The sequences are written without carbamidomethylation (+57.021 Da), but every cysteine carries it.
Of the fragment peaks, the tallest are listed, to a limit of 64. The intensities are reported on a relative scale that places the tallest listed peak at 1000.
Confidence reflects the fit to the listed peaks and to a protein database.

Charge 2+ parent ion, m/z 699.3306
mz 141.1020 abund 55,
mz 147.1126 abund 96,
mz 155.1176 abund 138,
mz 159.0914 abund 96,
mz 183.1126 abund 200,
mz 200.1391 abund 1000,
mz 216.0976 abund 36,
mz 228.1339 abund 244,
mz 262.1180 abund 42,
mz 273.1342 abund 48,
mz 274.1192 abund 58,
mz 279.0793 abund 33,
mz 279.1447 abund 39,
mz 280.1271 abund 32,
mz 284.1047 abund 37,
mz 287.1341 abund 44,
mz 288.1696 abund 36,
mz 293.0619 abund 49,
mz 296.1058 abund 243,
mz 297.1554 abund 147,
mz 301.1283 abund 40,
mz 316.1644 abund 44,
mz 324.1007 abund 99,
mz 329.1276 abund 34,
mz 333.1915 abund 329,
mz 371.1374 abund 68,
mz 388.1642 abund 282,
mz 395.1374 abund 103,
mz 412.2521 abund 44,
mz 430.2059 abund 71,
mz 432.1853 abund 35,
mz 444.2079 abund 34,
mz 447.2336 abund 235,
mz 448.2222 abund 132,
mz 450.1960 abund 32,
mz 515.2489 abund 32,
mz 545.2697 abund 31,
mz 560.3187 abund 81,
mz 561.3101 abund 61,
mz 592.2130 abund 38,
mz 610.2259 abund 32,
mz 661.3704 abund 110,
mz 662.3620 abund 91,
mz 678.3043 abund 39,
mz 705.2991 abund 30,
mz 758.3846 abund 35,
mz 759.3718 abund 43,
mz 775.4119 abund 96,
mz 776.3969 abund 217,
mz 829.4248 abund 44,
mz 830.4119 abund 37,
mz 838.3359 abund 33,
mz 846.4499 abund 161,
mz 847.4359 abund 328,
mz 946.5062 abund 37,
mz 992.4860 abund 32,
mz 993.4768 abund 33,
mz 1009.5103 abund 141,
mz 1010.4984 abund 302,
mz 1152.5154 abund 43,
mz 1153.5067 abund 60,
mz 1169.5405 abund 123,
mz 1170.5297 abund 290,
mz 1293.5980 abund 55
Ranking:
  NLCYAN[Deamidated]TINWK 0.95
Elemental formula: C62H92N16O19S; Theoretical neutral mass: 1396.6445 Da; Share of listed intensity explained: 69%; Backbone bonds with an ion: 9 of 10; Species: Homo sapiens; Neutral mass: 1396.647 Da
Peaks accounted for: [(147.1126, "y1"), (159.0914, "immonium W"), (200.1391, "a2"), (228.1339, "b2"), (273.1342, "int. NW-CO"), (274.1192, "int. LC"), (296.1058, "int. CY-CO"), (301.1283, "int. NW"), (316.1644, "y2-NH3"), (324.1007, "int. CY"), (333.1915, "y2"), (371.1374, "b3-NH3"), (388.1642, "b3"), (395.1374, "int. CYA"), (430.2059, "y3-NH3"), (444.2079, "int. N[Deamidated]TIN"), (447.2336, "y3"), (560.3187, "y4"), (661.3704, "y5"), (758.3846, "y6-H2O"), (759.3718, "y6-NH3"), (776.3969, "y6"), (829.4248, "y7-H2O"), (830.4119, "y7-NH3"), (838.3359, "b7"), (847.4359, "y7"), (992.4860, "y8-H2O"), (993.4768, "y8-NH3"), (1010.4984, "y8"), (1152.5154, "y9-H2O"), (1153.5067, "y9-NH3"), (1170.5297, "y9")]

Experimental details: The sample originates from Homo sapiens. Sample conditions: material: cells; genotype: wild type EGFR; extract: EGFR immunoprecipitate; method: AP-MS, Q Exactive. Protease used: trypsin. Fragmentation | HCD.